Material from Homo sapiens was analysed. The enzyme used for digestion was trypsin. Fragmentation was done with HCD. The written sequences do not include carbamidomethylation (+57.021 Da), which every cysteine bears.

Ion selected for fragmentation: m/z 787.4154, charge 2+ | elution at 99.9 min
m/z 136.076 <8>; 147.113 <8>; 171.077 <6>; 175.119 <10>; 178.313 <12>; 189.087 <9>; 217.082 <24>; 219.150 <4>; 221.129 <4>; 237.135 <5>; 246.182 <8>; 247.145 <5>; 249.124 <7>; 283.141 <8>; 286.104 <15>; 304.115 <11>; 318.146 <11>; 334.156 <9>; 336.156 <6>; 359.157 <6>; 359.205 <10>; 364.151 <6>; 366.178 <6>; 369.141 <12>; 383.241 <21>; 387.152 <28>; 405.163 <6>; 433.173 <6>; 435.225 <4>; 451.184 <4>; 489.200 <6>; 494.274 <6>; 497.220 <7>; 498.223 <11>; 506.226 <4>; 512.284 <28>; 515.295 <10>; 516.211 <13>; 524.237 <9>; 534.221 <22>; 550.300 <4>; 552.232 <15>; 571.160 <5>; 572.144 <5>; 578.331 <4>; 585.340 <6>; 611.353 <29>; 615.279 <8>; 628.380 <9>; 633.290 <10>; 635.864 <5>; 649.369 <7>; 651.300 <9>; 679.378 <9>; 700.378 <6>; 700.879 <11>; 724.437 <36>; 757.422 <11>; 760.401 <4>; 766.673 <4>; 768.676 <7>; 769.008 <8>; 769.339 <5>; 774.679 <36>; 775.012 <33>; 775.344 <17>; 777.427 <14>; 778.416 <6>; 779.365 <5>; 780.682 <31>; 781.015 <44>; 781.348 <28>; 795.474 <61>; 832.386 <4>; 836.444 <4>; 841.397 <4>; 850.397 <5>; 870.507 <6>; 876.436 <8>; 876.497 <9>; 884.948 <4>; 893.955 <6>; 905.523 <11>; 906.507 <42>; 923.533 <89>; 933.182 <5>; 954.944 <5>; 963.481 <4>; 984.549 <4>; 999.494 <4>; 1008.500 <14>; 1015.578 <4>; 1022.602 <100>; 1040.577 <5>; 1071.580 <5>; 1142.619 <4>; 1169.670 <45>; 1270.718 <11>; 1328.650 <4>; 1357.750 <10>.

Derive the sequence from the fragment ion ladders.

Neutral precursor mass: 1572.816 Da, from m/z 787.4154 at charge 2+.

y series, C-terminal residue first, counted from water plus a proton (19.018):
y1 147.113: +128.095 = K
y2 246.182: +99.069 = V
y3 383.241: +137.059 = H
y4 512.284: +129.043 = E
y5 611.353: +99.069 = V
y6 724.437: +113.084 = L/I
y7 795.474: +71.037 = A
y8 923.533: +128.059 = Q
y9 1022.602: +99.069 = V
y10 1169.670: +147.068 = F
y11 1270.718: +101.048 = T
y12 1357.750: +87.032 = S
Delta mass, final y ion to intact peptide (MH+): 216.07 = a mass that would fit D + T, or E + S

Starting from a proton (1.007), the b series reads from the N-terminus:
b2 217.082: +216.075 = a mass that would fit D + T, or E + S
b3 304.115: +87.033 = S
b4 405.163: +101.048 = T
b5 552.232: +147.069 = F
b6 651.300: +99.068 = V
b7 779.365: +128.065 = Q
b8 850.397: +71.032 = A
b9 963.481: +113.084 = L/I
b? 1328.650: +365.169 = residues not identified by this step
Interval from the last b ion to the full peptide (MH+ less H2O): 227.16 = a mass that would fit K + V

So far the sequence reads <216.075>STFVQALVEHVK, with masses in place of the unread parts. Each L may be isoleucine.

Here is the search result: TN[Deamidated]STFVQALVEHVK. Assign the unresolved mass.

Gap 216.075 -> TN[Deamidated] (216.075)
The whole peptide comes to 1572.815 Da, against 1572.816 measured.

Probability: 0.98
Peaks accounted for: 147.113 -> y1, 246.182 -> y2, 383.241 -> y3, 512.284 -> y4, 611.353 -> y5, 724.437 -> y6, 795.474 -> y7, 923.533 -> y8, 1022.602 -> y9, 1169.670 -> y10, 585.340 -> y10^2+, 1270.718 -> y11, 635.864 -> y11^2+, 1357.750 -> y12, 679.378 -> y12^2+, 217.082 -> b2, 304.115 -> b3, 405.163 -> b4, 552.232 -> b5, 651.300 -> b6, 779.365 -> b7, 850.397 -> b8, 963.481 -> b9, 1328.650 -> b12, 494.274 -> y4-18, 905.523 -> y8-18, 906.507 -> y8-17, 286.104 -> b3-18, 387.152 -> b4-18, 534.221 -> b5-18, 633.290 -> b6-18, 832.386 -> b8-18, 189.087 -> a2, 524.237 -> a5, 778.416 -> precursor-18^2+, 219.150 -> int FV-28, 221.129 -> int TF-28, 237.135 -> int HV, 247.145 -> int FV, 249.124 -> int TF, 318.146 -> int STF-18, 336.156 -> int STF, 366.178 -> int VEH, 435.225 -> int STFV, 451.184 -> int N[Deamidated]STF